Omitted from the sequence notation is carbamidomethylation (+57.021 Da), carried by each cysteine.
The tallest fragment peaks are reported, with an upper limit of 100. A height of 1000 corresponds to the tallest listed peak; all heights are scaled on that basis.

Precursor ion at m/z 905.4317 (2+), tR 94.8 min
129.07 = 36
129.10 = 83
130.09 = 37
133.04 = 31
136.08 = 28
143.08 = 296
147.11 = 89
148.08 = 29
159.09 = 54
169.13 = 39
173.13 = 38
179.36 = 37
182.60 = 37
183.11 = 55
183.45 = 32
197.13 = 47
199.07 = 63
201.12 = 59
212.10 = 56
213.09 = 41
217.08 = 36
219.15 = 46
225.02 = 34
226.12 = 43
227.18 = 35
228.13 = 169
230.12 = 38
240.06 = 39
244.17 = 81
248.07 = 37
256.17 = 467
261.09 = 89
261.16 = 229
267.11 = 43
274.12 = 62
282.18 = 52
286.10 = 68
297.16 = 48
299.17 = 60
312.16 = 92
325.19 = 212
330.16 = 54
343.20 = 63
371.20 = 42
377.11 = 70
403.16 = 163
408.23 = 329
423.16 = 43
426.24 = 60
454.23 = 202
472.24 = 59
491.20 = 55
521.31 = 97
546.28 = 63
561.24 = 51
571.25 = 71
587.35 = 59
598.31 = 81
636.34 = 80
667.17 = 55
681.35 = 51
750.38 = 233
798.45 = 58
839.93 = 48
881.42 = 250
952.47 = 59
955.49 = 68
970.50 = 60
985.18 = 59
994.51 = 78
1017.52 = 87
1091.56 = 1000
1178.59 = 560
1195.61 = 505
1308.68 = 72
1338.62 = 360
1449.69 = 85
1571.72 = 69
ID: (carb)-VLSECSPLMNDIFNK - 0.99
Modifications: carbamylation on the N-terminus
Monoisotopic mass: 1808.8437 Da
Cleavages seen: 14 of 14
Source protein: Coatomer subunit beta (COPB1, P53618)
Location: 619-633
Marked peaks: 147.11 = y1, 261.16 = y2, 408.23 = y3, 521.31 = y4, 636.34 = y5, 750.38 = y6, 881.42 = y7, 994.51 = y8, 1091.56 = y9, 546.28 = y9(2+), 1178.59 = y10, 1338.62 = y11, 143.08 = b1, 256.17 = b2, 343.20 = b3, 472.24 = b4, 129.10 = y1-18, 130.09 = y1-17, 325.19 = b3-18, 454.23 = b4-18, 173.13 = internal LS-28, 183.11 = internal LS-18, 199.07 = internal SE-18, 201.12 = internal LS, 217.08 = internal SE, 248.07 = internal CS, 571.25 = internal PLMND, 133.04 = Imm-C(cam)

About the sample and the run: The sample material stems from Homo sapiens. The study identifies SUMO-2 target proteins whose SUMOylation changes under replication stress in human cells. U2OS cells expressing His10-SUMO-2 were treated with hydroxyurea for 0, 2 or 24 hours, with parental U2OS cells as purification control, in five biological replicates; a site-specific approach mapped SUMO-2 acceptor lysines. The sample: strain: U2OS; treatment: hydroxyurea; time: 24 h; extract: His10-SUMO-2 conjugate purification (denaturing). The proteins had been digested by trypsin. For these spectra the fragmentation method was HCD.